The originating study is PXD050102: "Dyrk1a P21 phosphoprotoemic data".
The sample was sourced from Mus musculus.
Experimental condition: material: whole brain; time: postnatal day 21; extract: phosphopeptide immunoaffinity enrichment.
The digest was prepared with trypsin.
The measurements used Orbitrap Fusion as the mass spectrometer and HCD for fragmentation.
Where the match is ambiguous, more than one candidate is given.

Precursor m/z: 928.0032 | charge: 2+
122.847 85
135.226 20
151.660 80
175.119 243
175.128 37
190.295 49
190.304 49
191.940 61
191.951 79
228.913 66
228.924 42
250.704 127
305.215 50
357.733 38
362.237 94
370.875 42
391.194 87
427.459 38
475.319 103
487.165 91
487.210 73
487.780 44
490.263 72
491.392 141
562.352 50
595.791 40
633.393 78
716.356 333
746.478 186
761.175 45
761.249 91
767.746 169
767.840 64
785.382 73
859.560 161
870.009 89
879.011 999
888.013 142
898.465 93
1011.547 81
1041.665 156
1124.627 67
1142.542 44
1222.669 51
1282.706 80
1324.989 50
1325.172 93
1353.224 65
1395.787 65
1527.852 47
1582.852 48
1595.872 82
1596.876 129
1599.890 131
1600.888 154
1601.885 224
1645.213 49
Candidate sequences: {"(tmtpro)-GISALLLS(ph)PEVTDR": "99%"}
Error: +5.1 ppm
Cleavages seen: 10 of 13
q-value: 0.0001
Protein: Solute carrier family 8 (sodium/calcium exchanger), member 3 (Slc8a3, E9PX50)
Position in protein: 627-640
Measured neutral mass: 1853.992 Da
Fragment matches:
parent-H3PO4²⁺: 879.011
y6: 716.356
y1: 175.119
b5: 746.478
b6: 859.560
b8-H3PO4: 1041.665
b2: 475.319
b1: 362.237
y8-H3PO4: 898.465
y3: 391.194
y9-H3PO4: 1011.547
y12-H3PO4: 1282.706
b4: 633.393
y7-H3PO4: 785.382
y4: 490.263
y10-H3PO4: 1124.627
y13-H3PO4: 1395.787
tag ion: 305.215
b3: 562.352